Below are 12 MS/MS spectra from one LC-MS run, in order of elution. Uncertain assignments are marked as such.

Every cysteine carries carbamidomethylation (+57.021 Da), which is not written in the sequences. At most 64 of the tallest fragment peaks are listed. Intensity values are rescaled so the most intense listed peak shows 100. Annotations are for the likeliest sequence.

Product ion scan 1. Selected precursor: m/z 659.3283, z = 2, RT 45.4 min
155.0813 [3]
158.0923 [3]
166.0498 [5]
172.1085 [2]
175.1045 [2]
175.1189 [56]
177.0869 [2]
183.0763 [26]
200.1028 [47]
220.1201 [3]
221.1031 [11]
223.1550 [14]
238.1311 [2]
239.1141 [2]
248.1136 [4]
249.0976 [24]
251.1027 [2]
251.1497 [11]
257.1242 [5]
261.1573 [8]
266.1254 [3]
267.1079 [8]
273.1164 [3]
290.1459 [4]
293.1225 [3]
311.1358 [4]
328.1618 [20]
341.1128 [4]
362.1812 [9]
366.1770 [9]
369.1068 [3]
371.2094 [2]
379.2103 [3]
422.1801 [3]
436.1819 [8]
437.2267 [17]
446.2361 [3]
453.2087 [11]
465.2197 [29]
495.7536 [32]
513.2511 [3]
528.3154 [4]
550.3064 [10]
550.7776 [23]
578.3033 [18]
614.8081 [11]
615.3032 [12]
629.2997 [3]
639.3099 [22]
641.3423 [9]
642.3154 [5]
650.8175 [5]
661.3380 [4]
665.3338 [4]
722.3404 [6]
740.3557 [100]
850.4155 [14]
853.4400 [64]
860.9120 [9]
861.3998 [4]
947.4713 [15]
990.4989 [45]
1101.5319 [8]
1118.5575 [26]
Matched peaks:
158.0923	y1-NH3
172.1085	a2
175.1189	y1
183.0763	b2-NH3
200.1028	b2
223.1550	int. HI-CO
238.1311	int. QH-CO
251.1497	int. HI
257.1242	int. QQ
266.1254	int. QH
273.1164	y2-NH3
290.1459	y2
311.1358	b3-NH3
328.1618	b3
379.2103	int. QHI
436.1819	y3-NH3
437.2267	a4
453.2087	y3
465.2197	b4
495.7536	y8^2
550.3064	a5
550.7776	y9-H2O^2
578.3033	b5
614.8081	y10-H2O^2
615.3032	y10-NH3^2
639.3099	y5
650.8175	p-NH3^2
661.3380	b6-H2O
722.3404	y6-H2O
740.3557	y6
853.4400	y7
990.4989	y8
1101.5319	y9-NH3
1118.5575	y9
Proposed sequence: AQQHITSVYDR, high, 99%
Bonds covered: 8 of 10
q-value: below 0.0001

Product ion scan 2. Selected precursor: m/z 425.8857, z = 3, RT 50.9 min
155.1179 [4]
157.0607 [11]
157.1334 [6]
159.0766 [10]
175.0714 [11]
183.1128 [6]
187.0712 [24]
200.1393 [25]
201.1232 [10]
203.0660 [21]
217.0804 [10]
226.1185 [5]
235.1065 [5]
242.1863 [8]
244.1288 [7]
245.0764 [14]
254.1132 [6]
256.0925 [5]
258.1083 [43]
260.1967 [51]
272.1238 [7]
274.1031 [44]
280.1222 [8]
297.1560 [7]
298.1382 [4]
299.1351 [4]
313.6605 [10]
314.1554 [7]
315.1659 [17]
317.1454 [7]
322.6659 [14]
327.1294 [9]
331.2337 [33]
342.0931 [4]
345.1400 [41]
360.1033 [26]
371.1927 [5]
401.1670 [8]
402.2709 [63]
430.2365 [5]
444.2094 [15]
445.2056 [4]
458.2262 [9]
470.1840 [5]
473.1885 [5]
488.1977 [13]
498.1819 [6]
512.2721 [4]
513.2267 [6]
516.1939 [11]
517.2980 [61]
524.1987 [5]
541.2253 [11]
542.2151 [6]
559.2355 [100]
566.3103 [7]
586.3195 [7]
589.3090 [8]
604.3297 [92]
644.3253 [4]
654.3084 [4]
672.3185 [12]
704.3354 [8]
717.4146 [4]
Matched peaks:
159.0766	int. DA-CO
175.0714	int. SD-CO
183.1128	b2-NH3
187.0712	int. DA
200.1393	b2
201.1232	int. LS
203.0660	int. SD
217.0804	int. DE-CO
242.1863	y2-H2O
244.1288	int. KD
245.0764	int. DE
256.0925	int. SDA-H2O
258.1083	int. DAA
260.1967	y2
274.1031	int. SDA
280.1222	b5^2
297.1560	b3-H2O
298.1382	b3-NH3
315.1659	b3
331.2337	y3
342.0931	int. DED-H2O
345.1400	int. SDAA
360.1033	int. DED
371.1927	int. DAAL
402.2709	y4
444.2094	b4
473.1885	int. DEDL
488.1977	int. KDED
517.2980	y5
541.2253	b5-H2O
559.2355	b5
586.3195	y6-H2O
604.3297	y6
644.3253	a6
654.3084	b6-H2O
672.3185	b6
717.4146	y7
Proposed sequence: AKDEDLSDAALK, high, 99%
Bonds covered: 9 of 11
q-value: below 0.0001

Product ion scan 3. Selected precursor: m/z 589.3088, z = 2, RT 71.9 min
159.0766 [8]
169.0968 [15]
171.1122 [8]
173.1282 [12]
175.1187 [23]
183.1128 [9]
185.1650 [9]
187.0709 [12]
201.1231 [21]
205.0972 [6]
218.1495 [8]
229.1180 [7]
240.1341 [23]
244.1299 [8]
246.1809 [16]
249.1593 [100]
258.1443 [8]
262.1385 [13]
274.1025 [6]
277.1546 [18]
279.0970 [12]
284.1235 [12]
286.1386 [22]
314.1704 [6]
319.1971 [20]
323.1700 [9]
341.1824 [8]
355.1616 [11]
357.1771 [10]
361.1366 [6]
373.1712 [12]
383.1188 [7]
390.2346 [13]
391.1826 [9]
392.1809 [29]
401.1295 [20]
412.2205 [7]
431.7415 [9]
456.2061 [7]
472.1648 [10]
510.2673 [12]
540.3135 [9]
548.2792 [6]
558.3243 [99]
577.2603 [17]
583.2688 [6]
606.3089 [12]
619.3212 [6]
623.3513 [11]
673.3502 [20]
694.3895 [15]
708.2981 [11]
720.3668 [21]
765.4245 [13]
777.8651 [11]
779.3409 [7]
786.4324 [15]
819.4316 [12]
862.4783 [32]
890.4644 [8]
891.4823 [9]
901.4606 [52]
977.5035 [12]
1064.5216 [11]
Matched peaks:
169.0968	int. PA
201.1231	y2-NH3
218.1495	y2
229.1180	int. DI
240.1341	int. PAA
244.1299	int. AAT
249.1593	a2
277.1546	b2
279.0970	int. YD
284.1235	int. DPA
319.1971	y3
341.1824	int. PAAT
355.1616	int. DPAA
390.2346	y4
392.1809	b3
412.2205	int. PAATA
540.3135	y6-H2O
558.3243	y6
673.3502	y7
786.4324	y8
901.4606	y9
1064.5216	y10
Proposed sequence: LYDIDPAATAK, high, 99%
Bonds covered: 8 of 10
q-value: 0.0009

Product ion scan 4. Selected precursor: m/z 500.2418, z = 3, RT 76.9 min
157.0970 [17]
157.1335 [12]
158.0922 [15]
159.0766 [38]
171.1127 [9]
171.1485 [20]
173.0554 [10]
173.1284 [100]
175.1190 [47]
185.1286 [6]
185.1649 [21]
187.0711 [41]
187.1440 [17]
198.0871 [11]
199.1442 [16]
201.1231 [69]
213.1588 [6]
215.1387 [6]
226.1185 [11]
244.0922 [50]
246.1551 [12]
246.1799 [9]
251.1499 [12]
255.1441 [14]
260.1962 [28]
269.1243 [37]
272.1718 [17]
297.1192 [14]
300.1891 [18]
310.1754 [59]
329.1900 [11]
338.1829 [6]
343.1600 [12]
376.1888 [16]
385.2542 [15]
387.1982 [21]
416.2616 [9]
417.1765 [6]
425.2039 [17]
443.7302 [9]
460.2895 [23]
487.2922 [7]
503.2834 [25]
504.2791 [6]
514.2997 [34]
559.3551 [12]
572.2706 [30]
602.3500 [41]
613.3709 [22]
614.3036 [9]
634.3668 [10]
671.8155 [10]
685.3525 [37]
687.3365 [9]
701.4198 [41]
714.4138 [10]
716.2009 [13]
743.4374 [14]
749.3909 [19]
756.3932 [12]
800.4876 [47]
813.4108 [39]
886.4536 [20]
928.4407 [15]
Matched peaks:
157.0970	b2
158.0922	y1-NH3
175.1190	y1
416.2616	y4
443.7302	y8^2
614.3036	y11^2
634.3668	y6
671.8155	y12^2
749.3909	y7
886.4536	y8
Proposed sequence: GVDFGHHDFAAIGR, fairly high, 90%
Bonds covered: 7 of 13
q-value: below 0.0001

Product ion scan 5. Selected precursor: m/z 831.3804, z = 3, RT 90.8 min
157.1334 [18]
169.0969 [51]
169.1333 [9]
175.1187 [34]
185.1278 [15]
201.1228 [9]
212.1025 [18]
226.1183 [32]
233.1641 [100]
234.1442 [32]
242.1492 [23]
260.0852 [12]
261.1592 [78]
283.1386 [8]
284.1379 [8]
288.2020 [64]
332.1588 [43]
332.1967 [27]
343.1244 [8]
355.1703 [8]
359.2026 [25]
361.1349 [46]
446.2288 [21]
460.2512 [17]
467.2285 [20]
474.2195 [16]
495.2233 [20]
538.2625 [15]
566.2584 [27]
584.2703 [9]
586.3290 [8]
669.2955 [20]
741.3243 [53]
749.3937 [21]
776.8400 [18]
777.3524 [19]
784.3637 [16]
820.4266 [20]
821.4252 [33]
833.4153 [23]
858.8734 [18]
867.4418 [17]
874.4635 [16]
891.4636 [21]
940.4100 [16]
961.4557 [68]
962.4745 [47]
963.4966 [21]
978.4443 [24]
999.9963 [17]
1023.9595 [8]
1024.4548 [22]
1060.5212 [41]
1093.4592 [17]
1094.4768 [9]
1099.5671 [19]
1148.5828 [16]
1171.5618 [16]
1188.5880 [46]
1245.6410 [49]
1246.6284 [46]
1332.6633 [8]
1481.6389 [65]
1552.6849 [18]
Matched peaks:
233.1641	a2
234.1442	y2
261.1592	b2
283.1386	int. ANP
332.1588	int. PAY
332.1967	b3
495.2233	int. PAYY
566.2584	int. PAYYA
741.3243	y13^2
776.8400	y14^2
784.3637	y7
978.4443	y9
1023.9595	y18^2
1093.4592	y10
1481.6389	y13
1552.6849	y14
Proposed sequence: FLANPAYYAPQYDGHCAYGVSK, fairly high, 90%
Bonds covered: 9 of 21
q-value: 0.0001
Another precursor seems to contribute: ALGSSPWAAAYVQPSR/2 at m/z 830.92, with y1 175.1187, b2 185.1278, b3 242.1492, y3 359.2026, y5 586.3290, y6 749.3937, y7 820.4266, y8 891.4636, y10 1148.5828, y11 1245.6410, y12 1332.6633

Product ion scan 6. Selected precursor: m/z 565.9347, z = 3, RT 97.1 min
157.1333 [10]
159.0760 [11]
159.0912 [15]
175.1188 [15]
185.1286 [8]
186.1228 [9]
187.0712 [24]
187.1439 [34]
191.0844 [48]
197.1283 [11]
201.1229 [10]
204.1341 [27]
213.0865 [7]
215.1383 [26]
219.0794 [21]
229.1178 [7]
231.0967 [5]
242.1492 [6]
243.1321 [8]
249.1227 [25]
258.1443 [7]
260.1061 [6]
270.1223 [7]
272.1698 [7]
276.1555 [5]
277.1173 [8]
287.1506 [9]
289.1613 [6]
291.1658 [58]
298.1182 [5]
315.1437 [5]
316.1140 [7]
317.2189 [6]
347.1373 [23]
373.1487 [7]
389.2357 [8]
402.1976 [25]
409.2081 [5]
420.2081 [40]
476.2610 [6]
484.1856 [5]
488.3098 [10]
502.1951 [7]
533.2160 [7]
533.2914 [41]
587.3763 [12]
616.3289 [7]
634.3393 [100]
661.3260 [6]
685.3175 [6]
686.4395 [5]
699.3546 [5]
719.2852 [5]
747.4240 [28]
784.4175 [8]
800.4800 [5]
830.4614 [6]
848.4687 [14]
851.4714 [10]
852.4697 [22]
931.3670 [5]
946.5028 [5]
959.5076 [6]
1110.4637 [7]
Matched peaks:
159.0760	int. GE-CO
159.0912	W immonium
186.1228	y2-H2O
187.0712	int. GE
187.1439	int. TL-CO
191.0844	a2
197.1283	int. TL-H2O
204.1341	y2
213.0865	int. ET-H2O
215.1383	int. TL
219.0794	b2
231.0967	int. ET
243.1321	int. LE
258.1443	y5-H2O^2
260.1061	int. MQ
287.1506	int. QW-CO
291.1658	y3
315.1437	int. QW
316.1140	int. GEE
347.1373	b3
373.1487	int. WGE
402.1976	y4-H2O
420.2081	y4
502.1951	int. WGEE
533.2160	b4
533.2914	y5
616.3289	y6-H2O
634.3393	y6
719.2852	b6
747.4240	y7
830.4614	y8-H2O
848.4687	y8
931.3670	b8-H2O
959.5076	y9-H2O
Proposed sequence: SMQWGEETLTLESGK, high, 99%
Bonds covered: 11 of 14
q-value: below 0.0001

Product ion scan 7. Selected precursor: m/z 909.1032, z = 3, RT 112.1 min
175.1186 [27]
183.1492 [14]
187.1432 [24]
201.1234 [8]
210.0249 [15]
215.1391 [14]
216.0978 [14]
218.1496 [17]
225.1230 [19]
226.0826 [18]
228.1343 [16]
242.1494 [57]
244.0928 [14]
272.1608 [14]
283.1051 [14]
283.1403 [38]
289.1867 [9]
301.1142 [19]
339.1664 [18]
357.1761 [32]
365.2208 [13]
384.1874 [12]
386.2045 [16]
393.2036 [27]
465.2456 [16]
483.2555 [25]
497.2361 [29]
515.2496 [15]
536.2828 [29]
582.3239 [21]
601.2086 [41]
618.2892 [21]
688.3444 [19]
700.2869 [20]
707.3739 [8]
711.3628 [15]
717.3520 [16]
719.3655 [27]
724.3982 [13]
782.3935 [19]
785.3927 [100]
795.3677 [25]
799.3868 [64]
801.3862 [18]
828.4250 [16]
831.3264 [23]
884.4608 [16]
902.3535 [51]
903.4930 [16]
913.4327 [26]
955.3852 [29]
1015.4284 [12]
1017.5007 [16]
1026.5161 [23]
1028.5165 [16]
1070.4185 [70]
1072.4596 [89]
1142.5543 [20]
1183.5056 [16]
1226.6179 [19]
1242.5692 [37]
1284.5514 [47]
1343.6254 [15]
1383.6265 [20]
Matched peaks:
201.1234	y2-NH3
216.0978	a2
218.1496	y2
226.0826	b2-H2O
244.0928	b2
283.1051	b3-H2O
301.1142	b3
357.1761	int. PSAT
365.2208	y3
386.2045	int. NGLT
497.2361	b5-H2O
515.2496	b5
536.2828	y5
618.2892	int. PSATNF
707.3739	b7-H2O
795.3677	y8
955.3852	y9
1070.4185	y10
1183.5056	y11
1284.5514	y12
1383.6265	y13
Proposed sequence: ENGLTPLPSATNFVTIDCGSDGNFAK, fairly high, 90%
Bonds covered: 12 of 25
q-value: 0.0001
Another precursor seems to contribute: IGTMWSIINPPGCVNR/2 at m/z 907.95, with y1 175.1186, b3 272.1608, y7 799.3868, y8 913.4327, y9 1026.5161

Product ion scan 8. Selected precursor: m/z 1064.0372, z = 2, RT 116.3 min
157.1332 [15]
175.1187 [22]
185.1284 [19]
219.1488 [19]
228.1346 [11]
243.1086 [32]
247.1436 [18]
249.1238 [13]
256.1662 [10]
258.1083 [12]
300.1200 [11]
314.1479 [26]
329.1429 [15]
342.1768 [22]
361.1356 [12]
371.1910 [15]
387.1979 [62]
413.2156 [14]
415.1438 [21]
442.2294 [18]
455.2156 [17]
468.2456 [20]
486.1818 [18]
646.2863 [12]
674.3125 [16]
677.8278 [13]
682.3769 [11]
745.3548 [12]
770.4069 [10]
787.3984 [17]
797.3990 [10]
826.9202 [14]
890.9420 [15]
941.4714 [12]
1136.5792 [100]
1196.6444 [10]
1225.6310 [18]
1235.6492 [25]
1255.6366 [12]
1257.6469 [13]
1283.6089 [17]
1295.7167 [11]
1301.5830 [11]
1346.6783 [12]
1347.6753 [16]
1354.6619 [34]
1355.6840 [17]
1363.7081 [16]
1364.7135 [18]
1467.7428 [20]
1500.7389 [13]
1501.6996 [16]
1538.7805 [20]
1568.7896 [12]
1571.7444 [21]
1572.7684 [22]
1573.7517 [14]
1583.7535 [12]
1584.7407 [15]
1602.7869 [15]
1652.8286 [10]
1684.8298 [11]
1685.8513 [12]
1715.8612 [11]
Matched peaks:
175.1187	y1
314.1479	b3-H2O
1225.6310	y11
1354.6619	y12
1583.7535	y14
Proposed sequence: MSILVNDEPVDALSTMVHR, low, 60%; VFTGSDGVQVPLEDTISSFK picked at isotope +1, very low, 10%; AIADALAEDNELILATDPDR picked at isotope +1, very low, 5%
The evidence is split between these peptides.

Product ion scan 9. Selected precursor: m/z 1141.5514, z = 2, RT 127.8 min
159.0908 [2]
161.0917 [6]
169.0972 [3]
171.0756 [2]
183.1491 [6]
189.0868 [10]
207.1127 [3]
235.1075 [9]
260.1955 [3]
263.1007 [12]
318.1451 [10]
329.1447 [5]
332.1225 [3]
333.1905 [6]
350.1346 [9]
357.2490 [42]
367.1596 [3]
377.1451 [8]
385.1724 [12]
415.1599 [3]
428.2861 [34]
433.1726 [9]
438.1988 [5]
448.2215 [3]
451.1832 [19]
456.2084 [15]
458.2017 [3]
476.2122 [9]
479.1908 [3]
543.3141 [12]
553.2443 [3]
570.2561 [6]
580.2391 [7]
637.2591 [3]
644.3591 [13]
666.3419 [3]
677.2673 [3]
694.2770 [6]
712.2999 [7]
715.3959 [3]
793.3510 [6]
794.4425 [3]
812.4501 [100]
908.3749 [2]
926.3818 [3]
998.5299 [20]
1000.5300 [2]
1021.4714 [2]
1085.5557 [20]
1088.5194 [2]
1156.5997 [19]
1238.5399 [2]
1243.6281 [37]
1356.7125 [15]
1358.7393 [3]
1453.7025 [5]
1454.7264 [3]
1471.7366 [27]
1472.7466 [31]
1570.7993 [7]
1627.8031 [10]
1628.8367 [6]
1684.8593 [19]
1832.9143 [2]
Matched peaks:
159.0908	W immonium
161.0917	a2
169.0972	int. PA
171.0756	b2-H2O
189.0868	b2
207.1127	int. SF-CO
235.1075	int. SF
260.1955	y2
263.1007	int. FD
318.1451	b3-H2O
329.1447	int. GGVD
332.1225	int. SFD-H2O
350.1346	int. SFD
357.2490	y3
377.1451	int. DFGG
385.1724	int. PATD
428.2861	y4
433.1726	b4-H2O
451.1832	b4
456.2084	int. PATDA
543.3141	y5
580.2391	b5-H2O
637.2591	b6-H2O
644.3591	y6
694.2770	b7-H2O
712.2999	b7
715.3959	y7
793.3510	b8-H2O
794.4425	y8-H2O
812.4501	y8
908.3749	b9-H2O
926.3818	b9
998.5299	y9
1021.4714	b10-H2O
1085.5557	y10
1156.5997	y11
1243.6281	y12
1356.7125	y13
1454.7264	y14-NH3
1471.7366	y14
1472.7466	y14 13C
1570.7993	y15
1684.8593	y17
Proposed sequence: TSFDFGGVDLSASWPATDAPLK, high, 99%
Bonds covered: 17 of 21
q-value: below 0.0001

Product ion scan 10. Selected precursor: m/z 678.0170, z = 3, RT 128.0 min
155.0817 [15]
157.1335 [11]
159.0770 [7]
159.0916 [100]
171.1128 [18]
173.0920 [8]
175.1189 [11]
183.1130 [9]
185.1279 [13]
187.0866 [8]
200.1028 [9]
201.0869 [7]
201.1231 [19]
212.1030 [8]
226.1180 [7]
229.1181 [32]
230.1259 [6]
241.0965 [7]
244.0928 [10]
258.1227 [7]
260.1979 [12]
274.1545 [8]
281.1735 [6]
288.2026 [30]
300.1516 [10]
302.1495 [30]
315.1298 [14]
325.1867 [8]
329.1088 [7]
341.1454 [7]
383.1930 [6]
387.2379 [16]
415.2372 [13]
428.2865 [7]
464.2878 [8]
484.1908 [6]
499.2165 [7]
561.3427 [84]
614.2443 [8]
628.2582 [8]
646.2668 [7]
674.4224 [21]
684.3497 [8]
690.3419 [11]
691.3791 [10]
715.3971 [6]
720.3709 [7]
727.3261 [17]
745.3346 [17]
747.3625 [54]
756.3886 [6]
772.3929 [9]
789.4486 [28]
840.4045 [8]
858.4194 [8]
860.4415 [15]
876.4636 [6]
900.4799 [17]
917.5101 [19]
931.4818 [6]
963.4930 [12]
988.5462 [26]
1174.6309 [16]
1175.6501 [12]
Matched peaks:
155.0817	int. PG
159.0770	int. AS
159.0916	W immonium
200.1028	int. AQ
201.1231	a2
229.1181	b2
244.0928	int. QD
258.1227	int. WA
260.1979	y2
281.1735	y5^2
300.1516	b3
302.1495	int. PGF
315.1298	int. AQD
383.1930	int. DLPG
415.2372	int. LPGF
464.2878	y4
561.3427	y5
628.2582	b7-H2O
646.2668	b7
674.4224	y6
727.3261	b8-H2O
745.3346	b8
789.4486	y7
840.4045	b9-H2O
858.4194	b9
900.4799	y8-NH3
917.5101	y8
988.5462	y9
1174.6309	y10
Proposed sequence: LDASDGSVIWAQDLPGFIK, high, 99%
Bonds covered: 12 of 18
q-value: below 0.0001

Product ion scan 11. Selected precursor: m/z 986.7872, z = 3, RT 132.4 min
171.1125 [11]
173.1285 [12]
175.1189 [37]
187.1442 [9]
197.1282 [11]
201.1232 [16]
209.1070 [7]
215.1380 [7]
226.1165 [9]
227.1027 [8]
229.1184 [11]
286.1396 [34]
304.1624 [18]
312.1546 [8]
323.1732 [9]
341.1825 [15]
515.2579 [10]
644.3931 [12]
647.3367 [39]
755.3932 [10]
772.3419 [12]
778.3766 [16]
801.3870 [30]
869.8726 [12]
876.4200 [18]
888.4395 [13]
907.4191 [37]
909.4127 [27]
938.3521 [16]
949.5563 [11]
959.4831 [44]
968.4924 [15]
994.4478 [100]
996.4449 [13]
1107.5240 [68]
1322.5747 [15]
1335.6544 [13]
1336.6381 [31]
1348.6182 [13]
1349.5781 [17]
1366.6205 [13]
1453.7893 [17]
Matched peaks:
175.1189	y1
187.1442	int. TI-CO
197.1282	int. TI-H2O
201.1232	a2
215.1380	int. TI
229.1184	b2
286.1396	b3
304.1624	y2
647.3367	y5
778.3766	y6
801.3870	b7
869.8726	b15^2
907.4191	y7
994.4478	y8
1335.6544	y11
Proposed sequence: IDGMVERPGDYDFQDILSEMTIEER, high, 99%
Bonds covered: 11 of 24
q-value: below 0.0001

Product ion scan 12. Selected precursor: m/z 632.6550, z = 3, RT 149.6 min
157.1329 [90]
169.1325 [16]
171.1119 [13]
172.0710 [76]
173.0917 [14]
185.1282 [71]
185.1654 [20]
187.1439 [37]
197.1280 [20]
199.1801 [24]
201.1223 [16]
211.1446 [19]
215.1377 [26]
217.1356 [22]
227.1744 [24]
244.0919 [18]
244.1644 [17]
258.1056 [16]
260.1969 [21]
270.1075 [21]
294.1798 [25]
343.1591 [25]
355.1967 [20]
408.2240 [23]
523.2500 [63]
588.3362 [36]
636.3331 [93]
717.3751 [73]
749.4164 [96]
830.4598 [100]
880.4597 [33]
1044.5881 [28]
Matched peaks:
172.0710	b2
294.1798	y2
343.1591	int. LDN
408.2240	y3
523.2500	y4
636.3331	y5
749.4164	y6
880.4597	y7
Proposed sequence: GNLFNEDLLMLLDNFK, fairly high, 90%
Bonds covered: 7 of 15
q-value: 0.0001
Another precursor seems to contribute: ALAESIVGLTLLEAQELK/3 at m/z 633.37, with b2 185.1282, y2 260.1969, y5 588.3362, y6 717.3751, y7 830.4598, y9 1044.5881

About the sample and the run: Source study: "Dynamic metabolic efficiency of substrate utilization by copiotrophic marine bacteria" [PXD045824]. The study's record names Alteromonas macleodii and Ruegeria pomeroyi DSS-3. Recorded for this sample: strain: DSS-3; material: cells; medium: acetate. The peptides come from proteins digested with trypsin. Tandem mass spectra were obtained on Orbitrap Fusion.